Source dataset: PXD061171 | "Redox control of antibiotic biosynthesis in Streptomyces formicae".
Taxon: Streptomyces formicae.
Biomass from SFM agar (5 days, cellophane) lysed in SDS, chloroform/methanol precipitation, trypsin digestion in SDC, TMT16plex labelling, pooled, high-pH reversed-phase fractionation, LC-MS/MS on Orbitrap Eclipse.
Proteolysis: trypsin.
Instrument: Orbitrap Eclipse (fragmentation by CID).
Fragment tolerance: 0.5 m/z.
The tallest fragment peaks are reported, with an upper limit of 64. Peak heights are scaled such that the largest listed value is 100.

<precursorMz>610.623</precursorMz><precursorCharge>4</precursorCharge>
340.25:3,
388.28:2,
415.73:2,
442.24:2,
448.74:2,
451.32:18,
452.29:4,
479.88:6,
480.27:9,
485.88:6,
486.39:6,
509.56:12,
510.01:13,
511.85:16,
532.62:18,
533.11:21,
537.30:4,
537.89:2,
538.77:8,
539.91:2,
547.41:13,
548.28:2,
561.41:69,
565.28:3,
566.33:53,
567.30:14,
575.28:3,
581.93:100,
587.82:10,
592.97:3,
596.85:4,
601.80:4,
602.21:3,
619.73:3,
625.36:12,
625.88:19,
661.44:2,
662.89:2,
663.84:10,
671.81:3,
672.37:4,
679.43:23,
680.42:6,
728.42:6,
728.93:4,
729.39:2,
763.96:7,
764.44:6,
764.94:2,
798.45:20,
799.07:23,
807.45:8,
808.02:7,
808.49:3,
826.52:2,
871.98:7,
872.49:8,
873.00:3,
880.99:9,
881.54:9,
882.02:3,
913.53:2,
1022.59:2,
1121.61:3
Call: [+304.2071]-VK[+304.2071]LEYTIASFLDK[+304.2071] (confident)
Modified residues: a TMTpro tag on the N-terminus, a TMTpro tag on K2 and a TMTpro tag on K13 | Chemical formula: C96[13C]21H190N18[15N]6O30 | Calculated monoisotopic mass: 2438.4606 Da | Explained intensity: 28% | Protein match: Putative membrane protein (KY5_3706c, A0A291QB78) | Protein positions: 108-120 | Species: Streptomyces formicae | Residues the ladder does not order: V1-I7
Peaks accounted for:
mz,ion
451.32,y1+
452.29,y1+ isotope
566.33,y2+
567.30,y2+ isotope
661.44,y3-H2O+
679.43,y3+
680.42,y3+ isotope
728.42,b7++
763.96,b8++
798.45,b9-H2O++
807.45,b9++
826.52,y4+
872.49,b10-NH3++ or b10-H2O++
880.99,b10++
913.53,y5+